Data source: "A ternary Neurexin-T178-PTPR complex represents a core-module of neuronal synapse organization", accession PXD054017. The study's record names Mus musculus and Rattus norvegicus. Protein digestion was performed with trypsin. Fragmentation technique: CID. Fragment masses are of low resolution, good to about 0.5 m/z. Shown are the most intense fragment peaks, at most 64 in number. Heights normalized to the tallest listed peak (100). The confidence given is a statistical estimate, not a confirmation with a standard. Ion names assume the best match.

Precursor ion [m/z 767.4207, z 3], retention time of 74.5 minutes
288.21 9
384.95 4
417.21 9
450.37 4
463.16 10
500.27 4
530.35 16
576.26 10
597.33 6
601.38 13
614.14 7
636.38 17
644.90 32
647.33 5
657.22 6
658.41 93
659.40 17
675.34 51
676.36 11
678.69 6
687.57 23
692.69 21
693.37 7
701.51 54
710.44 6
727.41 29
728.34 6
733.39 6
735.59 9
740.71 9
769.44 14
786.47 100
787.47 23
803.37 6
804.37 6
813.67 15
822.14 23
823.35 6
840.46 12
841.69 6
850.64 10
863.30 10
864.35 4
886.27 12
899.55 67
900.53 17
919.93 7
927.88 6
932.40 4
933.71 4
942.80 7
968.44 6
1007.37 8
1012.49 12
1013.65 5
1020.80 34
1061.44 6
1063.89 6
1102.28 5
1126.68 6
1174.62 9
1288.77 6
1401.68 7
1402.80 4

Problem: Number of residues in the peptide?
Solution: It has 20 residues.

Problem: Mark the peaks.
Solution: 288.21 is y2, 417.21 is y3, 530.35 is y4, 601.38 is y5, 658.41 is y6, 786.47 is y7, 899.55 is y8, 450.37 is y8 2+, 1012.49 is y9, 1126.68 is y10, 813.67 is y14 2+, 863.30 is y15 2+, 1020.80 is y18 2+, 1102.28 is y19 2+, 463.16 is b4, 576.26 is b5, 675.34 is b6, 803.37 is b7, 932.40 is b8, 1061.44 is b9, 1174.62 is b10, 1288.77 is b11, 644.90 is b11 2+, 1401.68 is b12, 701.51 is b12 2+, 822.14 is b14 2+, 850.64 is b15 2+, 886.27 is b16 2+, 942.80 is b17 2+, 1007.37 is b18 2+, 1063.89 is b19 2+, 769.44 is y7-NH3, 933.71 is b17-H2O 2+, 647.33 is a6, 659.40 is y6 iso1, 676.36 is b6 iso1, 787.47 is y7 iso1, 900.53 is y8 iso1, 1013.65 is y9 iso1, 1402.80 is b12 iso1

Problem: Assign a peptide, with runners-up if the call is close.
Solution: PYSDLVKEELNIIQGALELR
ID confidence: 99%

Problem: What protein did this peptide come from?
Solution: Metal transporter CNNM1 (Cnnm1, Q0GA42, Mus musculus), residues 406 to 425 (not unique: other genes encoding it, 1).